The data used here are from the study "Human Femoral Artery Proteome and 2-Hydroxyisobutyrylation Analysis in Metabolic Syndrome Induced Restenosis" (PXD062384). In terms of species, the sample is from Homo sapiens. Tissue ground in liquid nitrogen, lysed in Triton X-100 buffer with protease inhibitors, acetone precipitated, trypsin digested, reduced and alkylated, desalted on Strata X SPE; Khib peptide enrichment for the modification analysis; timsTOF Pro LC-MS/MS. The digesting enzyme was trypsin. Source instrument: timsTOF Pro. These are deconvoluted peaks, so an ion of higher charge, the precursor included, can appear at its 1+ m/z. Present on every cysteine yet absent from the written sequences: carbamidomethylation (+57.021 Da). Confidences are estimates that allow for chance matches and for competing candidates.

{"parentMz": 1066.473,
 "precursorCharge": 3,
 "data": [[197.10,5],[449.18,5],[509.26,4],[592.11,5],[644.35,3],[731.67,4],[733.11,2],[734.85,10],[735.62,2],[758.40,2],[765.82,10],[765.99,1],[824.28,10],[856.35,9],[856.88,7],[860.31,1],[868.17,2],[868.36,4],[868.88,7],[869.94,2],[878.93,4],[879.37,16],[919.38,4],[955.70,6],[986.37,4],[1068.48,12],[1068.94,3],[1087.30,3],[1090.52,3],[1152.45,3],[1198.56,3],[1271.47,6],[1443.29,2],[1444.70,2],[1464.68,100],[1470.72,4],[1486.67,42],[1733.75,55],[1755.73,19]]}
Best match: MWATYQTEEDYTLTMYFQQYWRDK (low)
Matched peaks:
1464.68,y10
1733.75,b14